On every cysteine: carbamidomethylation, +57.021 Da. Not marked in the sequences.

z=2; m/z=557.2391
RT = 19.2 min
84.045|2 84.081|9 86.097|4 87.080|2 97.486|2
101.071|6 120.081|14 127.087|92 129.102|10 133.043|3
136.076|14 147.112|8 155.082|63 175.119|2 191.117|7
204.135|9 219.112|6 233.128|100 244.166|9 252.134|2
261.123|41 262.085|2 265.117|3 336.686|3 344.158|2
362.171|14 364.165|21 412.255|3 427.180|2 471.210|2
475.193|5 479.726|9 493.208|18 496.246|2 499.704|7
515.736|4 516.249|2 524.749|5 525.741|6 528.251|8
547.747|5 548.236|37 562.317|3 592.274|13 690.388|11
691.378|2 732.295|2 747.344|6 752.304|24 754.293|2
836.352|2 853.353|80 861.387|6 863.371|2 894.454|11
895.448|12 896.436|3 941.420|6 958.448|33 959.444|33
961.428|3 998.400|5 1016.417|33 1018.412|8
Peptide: PYTCVECGK
Estimated confidence: 99%
Calculated mass: 1112.4631 Da | Matched intensity: 54% | Bonds covered: 8 of 8 | Protein match: Zinc finger protein 16 (ZNF16, P17020) | Protein positions: 600-608 | Organism: Homo sapiens | Residues the ladder does not order: none
Peak annotations:
84.045|2[Imm-E-H2O] 84.081|9[Imm-K-NH3] 86.097|4[?] 87.080|2[?] 97.486|2[?]
101.071|6[?] 120.081|14[?] 127.087|92[?] 129.102|10[y1-H2O] 133.043|3[Imm-C(cam)]
136.076|14[Imm-Y] 147.112|8[y1] 155.082|63[?] 175.119|2[?] 191.117|7[?]
204.135|9[y2] 219.112|6[?] 233.128|100[a2] 244.166|9[?] 252.134|2[?]
261.123|41[b2] 262.085|2[int. TC] 265.117|3[int. YT] 336.686|3[?] 344.158|2[b3-H2O]
362.171|14[b3] 364.165|21[y3] 412.255|3[?] 427.180|2[y7^2+] 471.210|2[?]
475.193|5[y4-H2O] 479.726|9[?] 493.208|18[y4] 496.246|2[?] 499.704|7[y8-H2O^2+]
515.736|4[?] 516.249|2[?] 524.749|5[?] 525.741|6[?] 528.251|8[?]
547.747|5[?] 548.236|37[precursor-H2O^2+] 562.317|3[?] 592.274|13[y5] 690.388|11[?]
691.378|2[?] 732.295|2[b6-H2O] 747.344|6[?] 752.304|24[y6] 754.293|2[?]
836.352|2[?] 853.353|80[y7] 861.387|6[?] 863.371|2[?] 894.454|11[?]
895.448|12[?] 896.436|3[?] 941.420|6[?] 958.448|33[?] 959.444|33[?]
961.428|3[?] 998.400|5[y8-H2O] 1016.417|33[y8] 1018.412|8[?]

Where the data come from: The material is from Homo sapiens. Experimental condition: strain: U2OS; extract: His10-SUMO-2 conjugate purification (denaturing). Protease for the digest: trypsin. Dissociation method: HCD.